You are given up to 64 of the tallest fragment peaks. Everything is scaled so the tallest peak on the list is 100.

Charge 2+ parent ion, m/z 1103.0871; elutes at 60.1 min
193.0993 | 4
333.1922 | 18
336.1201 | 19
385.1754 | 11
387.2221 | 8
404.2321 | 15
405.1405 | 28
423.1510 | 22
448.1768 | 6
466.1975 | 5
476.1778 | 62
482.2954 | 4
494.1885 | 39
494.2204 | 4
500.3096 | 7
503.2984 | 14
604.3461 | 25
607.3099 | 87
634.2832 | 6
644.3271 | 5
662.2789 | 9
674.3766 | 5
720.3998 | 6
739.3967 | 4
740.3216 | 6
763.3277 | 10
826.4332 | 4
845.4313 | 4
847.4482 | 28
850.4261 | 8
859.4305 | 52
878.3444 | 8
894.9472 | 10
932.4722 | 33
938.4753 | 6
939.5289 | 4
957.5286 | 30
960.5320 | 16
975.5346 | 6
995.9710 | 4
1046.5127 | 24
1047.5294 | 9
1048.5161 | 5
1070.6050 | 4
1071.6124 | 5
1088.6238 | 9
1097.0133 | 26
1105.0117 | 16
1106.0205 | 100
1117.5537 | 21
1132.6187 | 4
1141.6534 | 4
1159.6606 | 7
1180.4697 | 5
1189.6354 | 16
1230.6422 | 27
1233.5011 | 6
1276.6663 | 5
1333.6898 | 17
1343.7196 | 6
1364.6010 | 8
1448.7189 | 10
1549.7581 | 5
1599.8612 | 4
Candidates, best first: {"SLSVLSSSTIIANPDIPEAYK": 0.99}
Modifications: none
Chemical formula: C98H161N23O34
Theoretical neutral mass: 2204.1576 Da
Precursor error: +0.9 ppm
Matched intensity: 30%
Protein: Replication protein A 70 kDa DNA-binding subunit (RPA1, P27694)
Taxon: Homo sapiens
Order not fixed by the main ion series: S1-V4, S8-T9, P14-D15, P17-K21
Peak identities: 387.2221 is b4; 482.2954 is b5-H2O; 500.3096 is b5; 607.3099 is y5; 674.3766 is b7; 720.3998 is y6; 932.4722 is y8; 957.5286 is b10-H2O; 975.5346 is b10; 1046.5127 is y9; 1070.6050 is b11-H2O; 1071.6124 is b11-H2O isotope; 1088.6238 is b11; 1117.5537 is y10; 1141.6534 is b12-H2O; 1159.6606 is b12; 1230.6422 is y11; 1343.7196 is y12

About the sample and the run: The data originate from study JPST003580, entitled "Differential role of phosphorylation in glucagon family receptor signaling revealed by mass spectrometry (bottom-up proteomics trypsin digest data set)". Organism: Homo sapiens. Sample conditions: strain: FreeStyle 293-F; material: cells; treatment: glucagon (1-29); dose: 1 µM; time: 10 min. Enzyme: trypsin.